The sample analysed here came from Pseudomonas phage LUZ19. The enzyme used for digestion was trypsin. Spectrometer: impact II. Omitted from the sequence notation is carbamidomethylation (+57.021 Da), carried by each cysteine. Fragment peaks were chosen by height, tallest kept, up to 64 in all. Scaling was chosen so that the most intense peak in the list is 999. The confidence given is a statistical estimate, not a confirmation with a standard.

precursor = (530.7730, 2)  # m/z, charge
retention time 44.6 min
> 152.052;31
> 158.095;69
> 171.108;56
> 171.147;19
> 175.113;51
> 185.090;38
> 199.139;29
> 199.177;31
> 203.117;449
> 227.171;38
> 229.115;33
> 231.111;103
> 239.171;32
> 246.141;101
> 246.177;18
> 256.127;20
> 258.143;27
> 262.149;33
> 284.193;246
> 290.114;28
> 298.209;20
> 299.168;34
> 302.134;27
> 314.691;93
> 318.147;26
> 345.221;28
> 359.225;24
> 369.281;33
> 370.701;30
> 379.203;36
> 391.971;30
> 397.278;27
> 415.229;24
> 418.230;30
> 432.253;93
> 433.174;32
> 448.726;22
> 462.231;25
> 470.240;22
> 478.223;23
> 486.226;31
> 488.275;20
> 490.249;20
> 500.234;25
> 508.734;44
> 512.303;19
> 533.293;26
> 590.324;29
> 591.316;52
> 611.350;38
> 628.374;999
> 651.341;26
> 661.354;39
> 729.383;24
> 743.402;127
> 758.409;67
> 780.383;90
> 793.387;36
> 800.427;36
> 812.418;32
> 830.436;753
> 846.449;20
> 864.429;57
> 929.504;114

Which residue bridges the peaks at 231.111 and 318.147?
Between the peaks lies a gap of 87.036, matching serine (S), for which the residue mass is 87.032.

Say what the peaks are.
345.221: y3
432.253: y4
628.374: y6
314.691: y6++
743.402: y7
830.436: y8
929.504: y9
231.111: b2
318.147: b3
433.174: b4
158.095: y1-NH3
415.229: y4-NH3
611.350: y6-NH3
812.418: y8-H2O
203.117: a2
258.143: internal SGL
302.134: internal VSD

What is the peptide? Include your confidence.
1. MVSDPVSGLR (prob. 0.99)

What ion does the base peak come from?
That peak, m/z 628.374, is y6: the last 6 residues (PVSGLR), charge 1+.